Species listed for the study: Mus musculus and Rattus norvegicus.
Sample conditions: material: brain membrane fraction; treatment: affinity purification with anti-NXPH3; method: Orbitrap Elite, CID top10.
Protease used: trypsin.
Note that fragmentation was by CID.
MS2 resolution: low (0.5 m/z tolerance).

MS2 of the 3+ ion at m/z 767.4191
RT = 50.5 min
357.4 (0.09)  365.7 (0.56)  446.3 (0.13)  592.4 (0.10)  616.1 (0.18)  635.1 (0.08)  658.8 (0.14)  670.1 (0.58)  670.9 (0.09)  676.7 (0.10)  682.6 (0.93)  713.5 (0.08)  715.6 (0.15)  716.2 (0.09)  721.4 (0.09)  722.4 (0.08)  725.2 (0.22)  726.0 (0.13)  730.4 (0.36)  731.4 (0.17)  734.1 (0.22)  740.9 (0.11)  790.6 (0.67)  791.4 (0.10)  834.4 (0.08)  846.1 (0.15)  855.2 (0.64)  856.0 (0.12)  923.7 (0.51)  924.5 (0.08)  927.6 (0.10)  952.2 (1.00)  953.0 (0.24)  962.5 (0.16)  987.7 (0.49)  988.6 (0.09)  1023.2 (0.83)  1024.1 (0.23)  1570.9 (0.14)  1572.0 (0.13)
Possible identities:
1. K(fo)VAAGHELQPLAIVDQRPSSR (about even, 45%)
2. (fo)-KVAAGHELQPLAIVDQRPSSR (about even, 40%)
Same sequence; the site is what is uncertain.
Precursor neutral mass: 2299.235 Da
Identified fragments (first sequence): 365.7 y6 2+, 446.3 y4, 592.4 b6, 616.1 y16 3+, 635.1 y17 3+, 658.8 y18 3+, 670.1 y12 2+, 682.6 y19 3+, 713.5 y6-NH3, 715.6 y20 3+, 721.4 b7, 725.2 y13-H2O 2+, 730.4 y6, 731.4 y6 isotope, 734.1 y13 2+, 790.6 y14 2+, 834.4 b8, 846.1 y15-H2O 2+, 855.2 y15 2+, 923.7 y16 2+, 952.2 y17 2+, 962.5 b9, 987.7 y18 2+, 1023.2 y19 2+, 1570.9 b15, 1572.0 b15 isotope